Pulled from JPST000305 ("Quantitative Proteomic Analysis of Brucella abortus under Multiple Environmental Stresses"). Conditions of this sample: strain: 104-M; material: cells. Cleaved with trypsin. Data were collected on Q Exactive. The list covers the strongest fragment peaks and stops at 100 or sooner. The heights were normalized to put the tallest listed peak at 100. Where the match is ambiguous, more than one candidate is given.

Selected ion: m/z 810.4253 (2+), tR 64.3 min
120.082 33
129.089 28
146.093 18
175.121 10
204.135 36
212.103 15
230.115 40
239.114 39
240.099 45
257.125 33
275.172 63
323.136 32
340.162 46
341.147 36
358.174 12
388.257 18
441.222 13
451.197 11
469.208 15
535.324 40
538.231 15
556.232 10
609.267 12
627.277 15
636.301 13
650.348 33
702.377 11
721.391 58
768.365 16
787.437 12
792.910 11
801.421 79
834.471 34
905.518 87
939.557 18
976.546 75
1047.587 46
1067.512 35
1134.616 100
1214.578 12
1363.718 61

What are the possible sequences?
1. QQTQSAAAIADFLAGK 99%

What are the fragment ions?
120.082 = immonium F, 204.135 = y2+, 212.103 = int QT-H2O, 230.115 = int QT, 239.114 = b2-H2O+, 240.099 = b2-NH3+, 257.125 = b2+, 275.172 = y3+, 340.162 = b3-H2O+, 341.147 = b3-NH3+, 358.174 = b3+, 388.257 = y4+, 469.208 = b4-NH3+, 535.324 = y5+, 556.232 = b5-NH3+, 627.277 = b6-NH3+, 650.348 = y6+, 721.391 = y7+, 768.365 = b8-H2O+, 801.421 = precursor-H2O++, 834.471 = y8+, 905.518 = y9+, 976.546 = y10+, 1047.587 = y11+, 1067.512 = b11-H2O+, 1134.616 = y12+, 1214.578 = b12-H2O+, 1363.718 = y14+

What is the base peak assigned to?
The ion at m/z 1134.616 is y12+, corresponding to the last 12 residues (SAAAIADFLAGK), charge 1+.

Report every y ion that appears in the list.
y2, y3, y4, y5, y6, y7, y8, y9, y10, y11, y12 and y14.

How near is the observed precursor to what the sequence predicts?
By calculation the m/z is 810.4230, which means an error of +2.8 ppm.